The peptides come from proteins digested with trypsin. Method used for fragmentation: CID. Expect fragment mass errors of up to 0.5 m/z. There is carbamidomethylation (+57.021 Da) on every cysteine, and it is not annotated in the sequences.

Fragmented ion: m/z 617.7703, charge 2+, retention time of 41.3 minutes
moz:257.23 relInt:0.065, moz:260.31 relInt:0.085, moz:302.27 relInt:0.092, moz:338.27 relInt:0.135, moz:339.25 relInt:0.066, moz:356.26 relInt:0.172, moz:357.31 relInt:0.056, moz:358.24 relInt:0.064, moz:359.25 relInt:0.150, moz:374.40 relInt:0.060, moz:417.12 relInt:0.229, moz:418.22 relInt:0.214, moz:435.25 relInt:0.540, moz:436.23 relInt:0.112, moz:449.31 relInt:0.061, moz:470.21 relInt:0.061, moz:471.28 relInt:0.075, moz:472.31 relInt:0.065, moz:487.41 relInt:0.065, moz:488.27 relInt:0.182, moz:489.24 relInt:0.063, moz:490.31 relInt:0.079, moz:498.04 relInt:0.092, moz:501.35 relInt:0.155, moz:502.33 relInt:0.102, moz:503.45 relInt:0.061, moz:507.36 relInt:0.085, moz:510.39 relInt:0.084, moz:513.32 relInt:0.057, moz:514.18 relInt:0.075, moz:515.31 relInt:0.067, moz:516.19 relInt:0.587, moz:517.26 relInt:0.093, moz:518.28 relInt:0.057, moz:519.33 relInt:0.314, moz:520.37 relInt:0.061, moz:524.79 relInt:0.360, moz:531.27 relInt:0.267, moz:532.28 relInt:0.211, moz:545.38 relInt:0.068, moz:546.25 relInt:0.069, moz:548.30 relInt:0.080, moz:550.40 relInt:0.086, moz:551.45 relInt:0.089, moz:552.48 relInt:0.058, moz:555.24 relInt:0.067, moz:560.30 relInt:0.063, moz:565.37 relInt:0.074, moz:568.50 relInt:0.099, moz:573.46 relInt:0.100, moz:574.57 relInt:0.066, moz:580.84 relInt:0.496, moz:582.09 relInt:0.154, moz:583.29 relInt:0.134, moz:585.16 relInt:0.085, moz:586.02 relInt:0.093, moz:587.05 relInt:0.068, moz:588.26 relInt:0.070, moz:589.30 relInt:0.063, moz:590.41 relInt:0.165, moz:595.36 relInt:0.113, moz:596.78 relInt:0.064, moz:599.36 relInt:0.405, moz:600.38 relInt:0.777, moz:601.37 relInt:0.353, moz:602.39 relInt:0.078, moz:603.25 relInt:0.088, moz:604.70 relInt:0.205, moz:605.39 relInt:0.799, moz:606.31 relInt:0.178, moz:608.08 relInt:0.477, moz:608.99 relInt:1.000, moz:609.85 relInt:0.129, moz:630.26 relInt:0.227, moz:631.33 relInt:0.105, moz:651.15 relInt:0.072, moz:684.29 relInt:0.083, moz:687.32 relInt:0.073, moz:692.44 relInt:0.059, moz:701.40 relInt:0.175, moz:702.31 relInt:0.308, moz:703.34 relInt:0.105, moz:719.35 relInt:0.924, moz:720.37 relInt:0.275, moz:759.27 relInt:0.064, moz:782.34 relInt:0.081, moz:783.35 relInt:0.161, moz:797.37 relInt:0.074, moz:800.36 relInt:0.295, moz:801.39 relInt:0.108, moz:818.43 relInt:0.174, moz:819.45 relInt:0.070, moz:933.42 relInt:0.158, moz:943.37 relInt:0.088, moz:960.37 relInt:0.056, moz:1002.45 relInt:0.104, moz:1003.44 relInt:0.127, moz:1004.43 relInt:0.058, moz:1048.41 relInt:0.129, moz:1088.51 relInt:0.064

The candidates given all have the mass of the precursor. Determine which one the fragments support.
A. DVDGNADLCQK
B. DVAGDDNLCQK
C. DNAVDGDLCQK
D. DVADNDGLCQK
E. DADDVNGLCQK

The answer is E. Matched ions (b and y): 9 for A, 9 for B, 11 for C, 12 for D and 17 for E.

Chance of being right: 99%
Interpreted peaks: 257.23 -> y2-H2O, 417.12 -> b4, 435.25 -> y3, 436.23 -> y3 iso1, 516.19 -> b5, 517.26 -> b5 iso1, 524.79 -> y9(2+), 531.27 -> y4-NH3, 548.30 -> y4, 560.30 -> y10(2+), 588.26 -> y5-NH3, 605.39 -> y5, 606.31 -> y5 iso1, 608.99 -> precursor-H2O(2+), 630.26 -> b6, 631.33 -> b6 iso1, 687.32 -> b7, 702.31 -> y6-NH3, 703.34 -> y6-NH3 iso1, 719.35 -> y6, 720.37 -> y6 iso1, 782.34 -> b8-H2O, 783.35 -> b8-NH3, 800.36 -> b8, 818.43 -> y7, 819.45 -> y7 iso1, 933.42 -> y8, 943.37 -> b9-NH3, 960.37 -> b9, 1048.41 -> y9, 1088.51 -> b10